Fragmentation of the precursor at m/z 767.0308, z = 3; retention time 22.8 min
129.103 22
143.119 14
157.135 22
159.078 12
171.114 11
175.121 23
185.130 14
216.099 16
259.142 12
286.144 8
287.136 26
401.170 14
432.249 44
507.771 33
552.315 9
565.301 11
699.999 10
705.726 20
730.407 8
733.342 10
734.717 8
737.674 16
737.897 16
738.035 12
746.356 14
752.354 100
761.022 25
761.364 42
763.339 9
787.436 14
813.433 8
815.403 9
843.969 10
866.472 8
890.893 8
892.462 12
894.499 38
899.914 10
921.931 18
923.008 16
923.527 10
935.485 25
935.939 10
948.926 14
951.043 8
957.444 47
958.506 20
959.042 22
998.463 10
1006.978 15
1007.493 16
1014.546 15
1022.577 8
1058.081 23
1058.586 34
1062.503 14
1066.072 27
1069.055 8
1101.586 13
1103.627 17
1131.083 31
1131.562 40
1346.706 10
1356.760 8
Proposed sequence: TGGAVATAFDQIDKAPEERER + a calcium ion in place of two protons (+37.947 Da) (site open) 40%; alternatively something unlisted 60%
Identified fragments:
159.078: b2+
175.121: y1+
216.099: b3+
259.142: a4+
287.136: b4+
507.771: y8++
761.022: prec-H2O+++
761.364: prec-NH3+++
815.403: y6+
921.931: y15++
948.926: y16-NH3++
957.444: y16++
998.463: b19++
1006.978: y17++
1014.546: y8+
1062.503: y19-NH3++

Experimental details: Origin (species): Acididesulfobacillus acetoxydans. The proteins were cleaved with trypsin. The mass spectrometer used was Orbitrap Exploris 480, with HCD as the fragmentation method.